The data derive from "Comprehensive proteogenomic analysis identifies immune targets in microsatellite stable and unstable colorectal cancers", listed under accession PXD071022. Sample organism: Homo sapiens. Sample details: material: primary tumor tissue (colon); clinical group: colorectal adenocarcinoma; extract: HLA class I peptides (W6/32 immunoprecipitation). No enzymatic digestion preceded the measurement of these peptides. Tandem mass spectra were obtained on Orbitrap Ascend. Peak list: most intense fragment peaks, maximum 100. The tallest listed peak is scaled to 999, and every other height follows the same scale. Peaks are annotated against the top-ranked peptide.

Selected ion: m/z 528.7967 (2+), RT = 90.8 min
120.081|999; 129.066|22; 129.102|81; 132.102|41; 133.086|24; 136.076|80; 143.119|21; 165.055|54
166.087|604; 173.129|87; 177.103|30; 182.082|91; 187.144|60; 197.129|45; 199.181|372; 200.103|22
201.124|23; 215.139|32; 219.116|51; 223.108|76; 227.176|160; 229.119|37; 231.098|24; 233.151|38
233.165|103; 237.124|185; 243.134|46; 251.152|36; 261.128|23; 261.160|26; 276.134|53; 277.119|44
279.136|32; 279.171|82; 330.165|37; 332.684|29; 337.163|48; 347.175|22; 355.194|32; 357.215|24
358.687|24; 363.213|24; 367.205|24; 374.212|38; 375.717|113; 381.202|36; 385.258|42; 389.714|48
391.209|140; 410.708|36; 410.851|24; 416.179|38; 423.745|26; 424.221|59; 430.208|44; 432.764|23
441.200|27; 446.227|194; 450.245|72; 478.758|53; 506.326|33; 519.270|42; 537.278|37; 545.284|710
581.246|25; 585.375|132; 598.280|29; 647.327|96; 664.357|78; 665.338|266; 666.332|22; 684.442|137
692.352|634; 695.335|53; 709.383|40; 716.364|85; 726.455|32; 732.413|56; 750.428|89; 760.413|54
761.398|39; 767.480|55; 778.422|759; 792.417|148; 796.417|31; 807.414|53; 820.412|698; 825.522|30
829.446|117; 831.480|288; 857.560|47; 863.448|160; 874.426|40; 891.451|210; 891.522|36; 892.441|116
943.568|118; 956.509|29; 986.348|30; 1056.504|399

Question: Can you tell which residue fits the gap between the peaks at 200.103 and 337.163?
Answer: The difference is 137.060, which corresponds to histidine (H), residue mass 137.059.

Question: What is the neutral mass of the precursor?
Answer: Neutral mass = 2 × (m/z − 1.00728) = 1055.579 Da.

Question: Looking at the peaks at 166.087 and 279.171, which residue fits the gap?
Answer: Subtraction gives 113.084, which matches the residue mass of leucine or isoleucine (L/I) (113.084).

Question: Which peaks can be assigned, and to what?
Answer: Imm-F 120.081 | y1 166.087 | b2 200.103 | y2-H2O 261.160 | y2 279.171 | b3 337.163 | b7-NH3 2+ 381.202 | b7 2+ 389.714 | b4 450.245 | b5-H2O 519.270 | b5 537.278 | b6-H2O 647.327 | b6 665.338 | a7 750.428 | b7-H2O 760.413 | b7-NH3 761.398 | b7 778.422

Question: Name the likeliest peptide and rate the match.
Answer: AQHLSQLLF
Confidence in the match: 0.99

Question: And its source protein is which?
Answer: HEAT repeat-containing protein 3 (HEATR3, Q7Z4Q2), residues 492 to 500.

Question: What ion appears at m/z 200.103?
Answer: The peak at m/z 200.103 belongs to b2, i.e. the first 2 residues (AQ), charge 1+.